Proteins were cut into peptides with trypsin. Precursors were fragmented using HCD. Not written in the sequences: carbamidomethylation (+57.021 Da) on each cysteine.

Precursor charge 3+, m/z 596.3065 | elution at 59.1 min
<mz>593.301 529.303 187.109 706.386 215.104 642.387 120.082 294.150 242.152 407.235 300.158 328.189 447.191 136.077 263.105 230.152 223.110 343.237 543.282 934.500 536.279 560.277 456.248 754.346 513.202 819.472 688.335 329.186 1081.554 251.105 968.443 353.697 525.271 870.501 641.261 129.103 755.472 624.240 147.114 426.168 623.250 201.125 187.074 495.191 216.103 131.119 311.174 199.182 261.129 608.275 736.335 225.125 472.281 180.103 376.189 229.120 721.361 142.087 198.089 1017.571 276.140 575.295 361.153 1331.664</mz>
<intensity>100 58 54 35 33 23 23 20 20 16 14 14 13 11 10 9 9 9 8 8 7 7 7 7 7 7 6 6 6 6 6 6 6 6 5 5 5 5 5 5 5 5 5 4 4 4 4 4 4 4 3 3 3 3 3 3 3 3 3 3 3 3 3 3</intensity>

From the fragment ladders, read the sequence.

Precursor m/z 596.3065, charge 3+, neutral mass 1785.898 Da.

The y series goes from the C-terminus, and its starting value is water plus a proton (19.018):
y1 147.114: +128.096 = K
y2 294.150: +147.036 = M(+15.99)
y3 407.235: +113.085 = L/I
y4 536.279: +129.044 = E
y5 593.301: +57.022 = G
y6 706.386: +113.085 = L/I
y7 819.472: +113.086 = L/I
y8 934.500: +115.028 = D
y ion 1331.664: +397.164 = unidentified residues
Beyond the last y ion, up to the whole peptide (MH+): 455.24 = unidentified residues

b ions: N-terminus first, starting mass one proton (1.007):
b2 215.104: +214.097 = a gap that may be D + V (this step gives no order)
b3 328.189: +113.085 = L/I
b4 456.248: +128.059 = Q
b5 543.282: +87.034 = S
b ion 968.443: +425.161 = unidentified residues

The complement of y 934.500 lies 310.13 from b 543.282: a gap that may be F + Y (this step gives no order)

What the steps support is [214.097]LQS[310.13]DLLGELM(+15.99)K; they leave the rest open. L stands for leucine or isoleucine, which have the same mass.

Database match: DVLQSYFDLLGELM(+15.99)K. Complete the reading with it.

DV accounts for the 214.097 gap (calc. 214.095).
YF accounts for the 310.13 gap (calc. 310.132).
Total: 1785.886 Da calculated, 1785.898 Da from the precursor.

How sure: firm
Assignments: y(1) at 147.114 | y(2) at 294.150 | y(3) at 407.235 | y(4) at 536.279 | y(5) at 593.301 | y(6) at 706.386 | y(6)++ at 353.697 | y(7) at 819.472 | y(8) at 934.500 | y(11) at 1331.664 | b(2) at 215.104 | b(3) at 328.189 | b(4) at 456.248 | b(5) at 543.282 | b(8) at 968.443 | y(1)-H2O at 129.103 | y(2)-CH4SO at 230.152 | y(2)-H2O at 276.140 | y(3)-CH4SO at 343.237 | y(4)-CH4SO at 472.281 | y(5)-CH4SO at 529.303 | y(5)-H2O at 575.295 | y(6)-CH4SO at 642.387 | y(7)-CH4SO at 755.472 | y(8)-CH4SO at 870.501 | y(9)-CH4SO at 1017.571 | y(12)-H2O++ at 721.361 | b(5)-H2O at 525.271 | b(6)-H2O at 688.335 | a(2) at 187.109 | int GE at 187.074 | int DL-CO at 201.125 | int SY-CO at 223.110 | int DL at 229.120 | int LQ at 242.152 | int SY at 251.105 | int LM(+15.99) at 261.129 | int FD at 263.105 | int LGE at 300.158 | int LQS-H2O at 311.174 | int LQS at 329.186 | int FDL at 376.189 | int YFD at 426.168 | int GELM(+15.99) at 447.191 | int SYFD at 513.202 | immonium F at 120.082 | immonium Y at 136.077